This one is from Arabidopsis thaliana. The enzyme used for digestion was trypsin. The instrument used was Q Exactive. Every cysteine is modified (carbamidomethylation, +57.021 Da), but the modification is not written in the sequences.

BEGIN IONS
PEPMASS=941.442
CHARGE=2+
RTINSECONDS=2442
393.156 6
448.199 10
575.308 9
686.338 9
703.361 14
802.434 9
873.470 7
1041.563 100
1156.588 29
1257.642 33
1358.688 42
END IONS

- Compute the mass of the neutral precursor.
  1880.869 Da, which is the difference m/z − 1.00728 multiplied by 2.

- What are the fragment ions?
  1041.563 → y10
1358.688 → y13
1257.642 → y12
1156.588 → y11
703.361 → y6
802.434 → y7
575.308 → y5
686.338 → y6-NH3
873.470 → y8
393.156 → b4

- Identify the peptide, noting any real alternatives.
  GMFGMTTDPAAVQELEGK (0.99)